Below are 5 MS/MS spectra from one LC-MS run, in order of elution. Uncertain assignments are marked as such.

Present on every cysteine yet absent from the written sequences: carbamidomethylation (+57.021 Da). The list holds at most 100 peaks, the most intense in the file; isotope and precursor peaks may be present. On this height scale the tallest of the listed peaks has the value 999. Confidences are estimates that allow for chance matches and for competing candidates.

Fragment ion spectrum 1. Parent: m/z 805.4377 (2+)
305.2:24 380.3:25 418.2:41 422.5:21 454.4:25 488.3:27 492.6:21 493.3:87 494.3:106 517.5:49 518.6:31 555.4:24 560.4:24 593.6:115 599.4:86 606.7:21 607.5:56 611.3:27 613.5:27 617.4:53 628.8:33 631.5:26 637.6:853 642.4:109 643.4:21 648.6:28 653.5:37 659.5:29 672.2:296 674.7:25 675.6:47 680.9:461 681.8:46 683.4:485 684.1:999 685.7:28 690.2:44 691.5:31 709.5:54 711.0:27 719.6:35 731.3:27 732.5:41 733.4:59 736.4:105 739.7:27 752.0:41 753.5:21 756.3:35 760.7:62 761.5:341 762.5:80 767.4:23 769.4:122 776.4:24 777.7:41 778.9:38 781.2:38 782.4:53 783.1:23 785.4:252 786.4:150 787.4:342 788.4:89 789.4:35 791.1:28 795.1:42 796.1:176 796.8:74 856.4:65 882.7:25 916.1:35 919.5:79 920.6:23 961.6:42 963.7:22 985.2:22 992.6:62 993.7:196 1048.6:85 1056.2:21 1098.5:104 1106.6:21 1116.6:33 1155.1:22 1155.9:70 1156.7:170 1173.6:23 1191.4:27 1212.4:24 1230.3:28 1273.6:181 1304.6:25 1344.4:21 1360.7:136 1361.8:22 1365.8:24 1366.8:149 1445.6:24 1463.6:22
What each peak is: none made
Peptide candidates: unknown
Neutral mass: 1608.861 Da

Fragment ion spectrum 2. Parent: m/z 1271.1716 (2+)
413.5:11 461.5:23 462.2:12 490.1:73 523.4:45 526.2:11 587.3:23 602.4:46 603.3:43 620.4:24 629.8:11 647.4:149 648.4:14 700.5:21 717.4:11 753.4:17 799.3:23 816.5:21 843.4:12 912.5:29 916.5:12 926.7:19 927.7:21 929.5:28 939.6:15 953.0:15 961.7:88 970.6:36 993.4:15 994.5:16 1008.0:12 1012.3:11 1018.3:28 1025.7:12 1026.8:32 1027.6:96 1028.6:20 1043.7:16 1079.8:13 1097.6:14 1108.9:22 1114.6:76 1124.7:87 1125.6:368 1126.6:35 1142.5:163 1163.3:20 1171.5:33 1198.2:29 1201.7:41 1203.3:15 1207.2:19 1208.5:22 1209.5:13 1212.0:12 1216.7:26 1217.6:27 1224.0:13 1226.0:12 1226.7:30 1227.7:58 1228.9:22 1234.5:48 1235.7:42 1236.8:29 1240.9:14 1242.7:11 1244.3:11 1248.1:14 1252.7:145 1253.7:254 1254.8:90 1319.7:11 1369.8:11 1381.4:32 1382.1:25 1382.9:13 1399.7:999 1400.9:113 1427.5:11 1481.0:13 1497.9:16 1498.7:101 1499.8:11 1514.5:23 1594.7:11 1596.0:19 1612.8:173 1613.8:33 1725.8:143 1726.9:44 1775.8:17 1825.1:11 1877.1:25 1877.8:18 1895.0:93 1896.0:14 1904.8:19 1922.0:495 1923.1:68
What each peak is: 647.4 (y6), 970.6 (y9 +PLI), 1027.6 (y10 +G), 1201.7 (y12 +SS), 1399.7 (y14 +PT), 700.5 (y14++), 1498.7 (y15 +V), 1612.8 (y16 +N), 1725.8 (y17 +L), 1922.0 (y19 +PV), 961.7 (y19++), 1171.5 (y22++ +CFL), 620.4 (b5), 816.5 (b7 +PV), 929.5 (b8 +L), 1142.5 (b10 +NV), 1895.0 (b18), 490.1 (b4-NH3), 602.4 (b5-H2O), 799.3 (b7-NH3), 912.5 (b8-NH3), 1124.7 (b10-H2O), 1125.6 (b10-NH3), 1877.1 (b18-H2O), 648.4 (y6 M+1), 1028.6 (y10 M+1), 1126.6 (b10-NH3 M+1), 1400.9 (y14 M+1), 1499.8 (y15 M+1), 1613.8 (y16 M+1), 1726.9 (y17 M+1), 1896.0 (b18 M+1), 1923.1 (y19 M+1)
Peptide candidates:
#1 QACFLPVLNVPTSSGPLIGETNVK (0.99)
Elemental formula: C113H185N29O35S
Bond coverage: 10 of 23
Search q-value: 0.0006
Neutral mass: 2540.329 Da
Order taken from the database: Q1-A2, C3-L5, P6-V7, P11-T12, P16-I18, G19-K24

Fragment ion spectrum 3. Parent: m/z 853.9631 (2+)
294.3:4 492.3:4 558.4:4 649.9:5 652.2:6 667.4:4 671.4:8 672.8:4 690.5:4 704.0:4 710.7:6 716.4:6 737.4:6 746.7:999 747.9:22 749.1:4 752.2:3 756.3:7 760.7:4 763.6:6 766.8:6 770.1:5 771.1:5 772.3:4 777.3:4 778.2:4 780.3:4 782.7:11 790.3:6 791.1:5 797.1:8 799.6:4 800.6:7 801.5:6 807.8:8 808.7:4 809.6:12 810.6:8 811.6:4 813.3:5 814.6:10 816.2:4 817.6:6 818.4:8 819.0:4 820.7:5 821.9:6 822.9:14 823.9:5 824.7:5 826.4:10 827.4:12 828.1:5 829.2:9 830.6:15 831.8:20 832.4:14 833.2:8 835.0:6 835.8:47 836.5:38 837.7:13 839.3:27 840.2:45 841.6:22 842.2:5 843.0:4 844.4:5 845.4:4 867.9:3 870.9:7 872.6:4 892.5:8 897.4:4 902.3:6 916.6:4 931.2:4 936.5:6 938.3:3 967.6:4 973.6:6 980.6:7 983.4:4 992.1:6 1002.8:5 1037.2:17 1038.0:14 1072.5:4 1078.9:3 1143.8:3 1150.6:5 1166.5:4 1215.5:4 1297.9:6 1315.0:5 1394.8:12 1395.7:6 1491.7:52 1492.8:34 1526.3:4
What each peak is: 1491.7 (y13), 746.7 (y13++), 1492.8 (y13 M+1)
Peptide candidates:
#1 SQPPFLTEMALVVFK (0.60)
Neutral mass: 1705.912 Da

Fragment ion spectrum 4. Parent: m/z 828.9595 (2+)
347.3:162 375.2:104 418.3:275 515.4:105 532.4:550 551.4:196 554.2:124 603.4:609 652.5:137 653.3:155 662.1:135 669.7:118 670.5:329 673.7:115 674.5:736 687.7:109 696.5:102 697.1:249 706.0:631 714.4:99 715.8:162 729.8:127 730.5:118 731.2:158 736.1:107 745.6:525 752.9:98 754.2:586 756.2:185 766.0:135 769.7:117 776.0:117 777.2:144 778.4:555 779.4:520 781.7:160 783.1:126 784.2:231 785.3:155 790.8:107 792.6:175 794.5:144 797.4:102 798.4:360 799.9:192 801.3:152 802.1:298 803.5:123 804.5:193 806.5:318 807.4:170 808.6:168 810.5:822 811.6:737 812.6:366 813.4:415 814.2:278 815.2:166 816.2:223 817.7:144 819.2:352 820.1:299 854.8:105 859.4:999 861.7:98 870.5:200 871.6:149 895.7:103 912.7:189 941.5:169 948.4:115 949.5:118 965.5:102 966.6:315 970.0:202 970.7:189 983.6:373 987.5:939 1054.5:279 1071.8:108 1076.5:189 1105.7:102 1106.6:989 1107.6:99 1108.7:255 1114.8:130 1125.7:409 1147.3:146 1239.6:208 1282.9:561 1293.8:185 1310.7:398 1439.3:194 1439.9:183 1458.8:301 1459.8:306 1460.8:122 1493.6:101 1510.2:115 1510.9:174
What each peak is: none made
Peptide candidates: unknown
Neutral mass: 1655.904 Da

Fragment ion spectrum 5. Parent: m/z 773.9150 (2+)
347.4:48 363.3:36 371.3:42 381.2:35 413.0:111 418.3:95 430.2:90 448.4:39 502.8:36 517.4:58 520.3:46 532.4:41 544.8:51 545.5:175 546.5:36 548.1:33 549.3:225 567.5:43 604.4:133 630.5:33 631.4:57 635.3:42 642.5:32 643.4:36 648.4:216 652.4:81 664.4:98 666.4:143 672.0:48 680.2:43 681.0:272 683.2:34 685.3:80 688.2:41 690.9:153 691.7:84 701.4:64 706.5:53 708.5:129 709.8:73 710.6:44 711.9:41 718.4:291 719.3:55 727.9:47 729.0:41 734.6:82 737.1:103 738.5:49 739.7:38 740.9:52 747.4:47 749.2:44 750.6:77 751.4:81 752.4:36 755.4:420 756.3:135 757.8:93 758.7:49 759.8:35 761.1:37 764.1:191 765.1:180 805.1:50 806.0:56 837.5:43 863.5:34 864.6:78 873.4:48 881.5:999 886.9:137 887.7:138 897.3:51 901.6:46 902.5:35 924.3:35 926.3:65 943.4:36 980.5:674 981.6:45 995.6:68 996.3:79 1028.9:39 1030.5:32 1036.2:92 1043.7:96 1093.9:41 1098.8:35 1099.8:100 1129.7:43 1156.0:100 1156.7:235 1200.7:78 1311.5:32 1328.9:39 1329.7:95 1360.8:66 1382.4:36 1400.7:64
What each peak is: none made
Peptide candidates: none found
Neutral mass: 1545.815 Da

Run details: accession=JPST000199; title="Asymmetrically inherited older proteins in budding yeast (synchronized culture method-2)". Source organism: Saccharomyces cerevisiae. The study seeks yeast proteins whose older copies are preferentially retained by mother cells at division, which may contribute to replicative aging. Virgin G1 cells were grown through one synchronized cycle while newly synthesized proteins were labelled with stable-isotope amino acids; mother and daughter cells were then separated and their proteomes analysed in three datasets, each fractionated. Recorded for this sample: run type: fraction series; material: mother cells; time: one synchronized cell cycle from virgin G1 cells; fraction: 10. The enzyme used for digestion was trypsin. The data come from LTQ Orbitrap. Fragment m/z values are accurate only to about 0.5.